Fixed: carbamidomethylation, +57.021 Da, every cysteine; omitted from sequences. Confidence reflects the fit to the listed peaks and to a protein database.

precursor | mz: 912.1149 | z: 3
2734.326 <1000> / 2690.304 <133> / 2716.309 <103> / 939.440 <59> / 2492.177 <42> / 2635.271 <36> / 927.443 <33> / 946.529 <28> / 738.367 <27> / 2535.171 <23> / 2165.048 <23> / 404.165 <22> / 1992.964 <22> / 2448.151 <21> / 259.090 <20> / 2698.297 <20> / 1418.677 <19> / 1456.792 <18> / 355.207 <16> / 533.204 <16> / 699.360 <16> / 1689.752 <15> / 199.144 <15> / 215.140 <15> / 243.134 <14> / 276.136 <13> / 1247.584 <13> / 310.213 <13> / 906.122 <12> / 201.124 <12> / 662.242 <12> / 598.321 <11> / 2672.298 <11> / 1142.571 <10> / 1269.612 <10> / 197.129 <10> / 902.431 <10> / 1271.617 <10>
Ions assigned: none made
Possible identities: unidentified
Measured neutral mass: 2733.323 Da

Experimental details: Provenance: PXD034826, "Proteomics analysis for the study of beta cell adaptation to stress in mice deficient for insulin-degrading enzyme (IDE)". Source organism: Mus musculus. The sample: strain: NOD; material: pancreatic islets. Proteolytic enzyme: trypsin. The peptides were measured on timsTOF. Multiply charged fragments may be listed at their singly charged m/z, since the data were charge-deconvoluted.